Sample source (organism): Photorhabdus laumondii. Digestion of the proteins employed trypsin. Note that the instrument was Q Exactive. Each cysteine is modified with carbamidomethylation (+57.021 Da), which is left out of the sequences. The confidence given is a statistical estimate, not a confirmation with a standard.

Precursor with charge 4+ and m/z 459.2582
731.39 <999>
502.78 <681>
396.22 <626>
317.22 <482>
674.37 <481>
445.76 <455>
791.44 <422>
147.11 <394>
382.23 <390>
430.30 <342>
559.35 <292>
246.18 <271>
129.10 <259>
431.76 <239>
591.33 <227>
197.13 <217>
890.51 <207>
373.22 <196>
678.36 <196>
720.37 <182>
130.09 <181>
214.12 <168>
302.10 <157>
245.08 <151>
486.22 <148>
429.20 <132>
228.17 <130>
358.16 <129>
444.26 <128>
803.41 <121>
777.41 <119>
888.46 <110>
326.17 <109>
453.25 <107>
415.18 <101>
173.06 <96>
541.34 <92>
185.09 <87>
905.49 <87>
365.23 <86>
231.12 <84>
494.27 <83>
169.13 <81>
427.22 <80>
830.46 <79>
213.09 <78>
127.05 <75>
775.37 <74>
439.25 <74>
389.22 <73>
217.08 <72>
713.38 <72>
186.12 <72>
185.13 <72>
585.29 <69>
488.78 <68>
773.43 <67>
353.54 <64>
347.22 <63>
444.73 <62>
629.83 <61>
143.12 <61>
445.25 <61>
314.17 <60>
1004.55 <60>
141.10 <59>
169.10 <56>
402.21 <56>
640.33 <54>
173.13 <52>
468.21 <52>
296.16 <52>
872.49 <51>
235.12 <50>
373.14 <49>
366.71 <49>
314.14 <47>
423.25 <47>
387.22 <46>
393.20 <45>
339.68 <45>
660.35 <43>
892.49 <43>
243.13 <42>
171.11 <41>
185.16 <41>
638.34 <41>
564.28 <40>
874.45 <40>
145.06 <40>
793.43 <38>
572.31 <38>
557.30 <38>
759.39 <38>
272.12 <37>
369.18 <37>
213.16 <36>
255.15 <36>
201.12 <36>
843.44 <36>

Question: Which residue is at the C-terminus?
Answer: Lysine (K)

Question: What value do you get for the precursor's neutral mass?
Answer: 1833.004 Da, calculated as (m/z − 1.00728) × 4.

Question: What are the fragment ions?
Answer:
- 129.10: y1-H2O
- 130.09: y1-NH3
- 143.12: int(AV-CO)
- 145.06: int(GD-CO)
- 147.11: y1
- 171.11: int(AV)
- 173.06: int(GD)
- 185.09: int(PS)
- 185.13: int(IA)
- 185.16: int(IV-CO)
- 186.12: int(VN-CO)
- 213.16: int(IV)
- 214.12: int(VN)
- 217.08: int(SE)
- 228.17: b2
- 235.12: int(HP)
- 243.13: int(EI)
- 245.08: int(DE)
- 246.18: y2
- 272.12: int(VGD)
- 296.16: int(EIA-H2O)
- 302.10: int(GDE)
- 314.14: int(PSE)
- 314.17: int(EIA)
- 317.22: y3
- 339.68: b6²⁺
- 347.22: b3-H2O
- 358.16: int(DEI)
- 365.23: b3
- 387.22: b7-H2O²⁺
- 396.22: b7²⁺
- 415.18: int(GDEI)
- 427.22: int(PSEI)
- 429.20: int(DEIA)
- 430.30: y4
- 445.76: b8²⁺
- 494.27: b9-NH3²⁺
- 502.78: b9²⁺
- 541.34: y5-H2O
- 559.35: y5
- 572.31: b11-NH3²⁺
- 629.83: b12-NH3²⁺
- 638.34: b12²⁺
- 640.33: int(PSEIVN)
- 660.35: b6-H2O
- 674.37: y6
- 678.36: b6
- 713.38: y7-H2O
- 731.39: y7
- 773.43: b7-H2O
- 791.44: b7
- 830.46: y8
- 872.49: b8-H2O
- 890.51: b8
- 1004.55: b9

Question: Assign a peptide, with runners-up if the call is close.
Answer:
- VKHPSEIVNVGDEIAVK (very strong, 99%)

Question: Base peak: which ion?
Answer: The signal at m/z 731.39 corresponds to y7, namely the last 7 residues (GDEIAVK), charge 1+.

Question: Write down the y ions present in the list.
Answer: y1, y2, y3, y4, y5, y6, y7 and y8.